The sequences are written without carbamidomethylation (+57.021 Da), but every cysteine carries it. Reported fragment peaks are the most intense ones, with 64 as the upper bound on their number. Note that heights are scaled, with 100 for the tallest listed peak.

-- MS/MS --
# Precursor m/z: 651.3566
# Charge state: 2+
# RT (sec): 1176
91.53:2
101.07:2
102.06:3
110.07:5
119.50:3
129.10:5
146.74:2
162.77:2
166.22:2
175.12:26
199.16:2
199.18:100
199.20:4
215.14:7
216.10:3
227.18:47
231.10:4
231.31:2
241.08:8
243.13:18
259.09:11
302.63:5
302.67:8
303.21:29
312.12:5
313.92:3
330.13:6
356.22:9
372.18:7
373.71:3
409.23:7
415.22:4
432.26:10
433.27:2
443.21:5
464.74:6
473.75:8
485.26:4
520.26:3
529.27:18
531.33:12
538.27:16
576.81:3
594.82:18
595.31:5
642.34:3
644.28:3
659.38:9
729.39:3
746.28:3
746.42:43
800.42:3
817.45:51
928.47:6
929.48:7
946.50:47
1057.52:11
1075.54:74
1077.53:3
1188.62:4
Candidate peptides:
* LLEEASQVEKR, secure
Theoretical neutral mass: 1300.6987 Da
Intensity explained: 89%
Cleavages seen: 10 of 10
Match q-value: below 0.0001
Protein match: T complex protein 1 subunit zeta (EmuJ_000140900, A0A077RCZ4)
Residues: 475-485
What each peak is: {"Imm-Q": 101.07, "Imm-E": 102.06, "y1": 175.12, "a2": 199.18, "internal LE-CO": 215.14, "internal SQ": 216.10, "b2": 227.18, "internal EE-CO": 231.10, "internal EE-H2O": 241.08, "internal LE": 243.13, "internal EE": 259.09, "y2": 303.21, "internal EEA-H2O": 312.12, "internal EEA": 330.13, "b3": 356.22, "internal LEE": 372.18, "y6(2+)": 373.71, "y7(2+)": 409.23, "y3": 432.26, "internal LEEA": 443.21, "y8-H2O(2+)": 464.74, "y8(2+)": 473.75, "b4": 485.26, "y9-H2O(2+)": 529.27, "y4": 531.33, "y9(2+)": 538.27, "y10(2+)": 594.82, "y5": 659.38, "y6-NH3": 729.39, "y6": 746.42, "y7-NH3": 800.42, "y7": 817.45, "y8-H2O": 928.47, "y8-NH3": 929.48, "y8": 946.50, "y9-H2O": 1057.52, "y9": 1075.54, "y10": 1188.62}

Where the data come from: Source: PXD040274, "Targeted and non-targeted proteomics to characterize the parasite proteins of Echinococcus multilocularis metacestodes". This one is from Echinococcus multilocularis. Sample details: material: metacestode vesicle tissue; method: nanoLC C18, Q Exactive, data-dependent label-free. Protein cleavage by trypsin. Acquired with HCD fragmentation.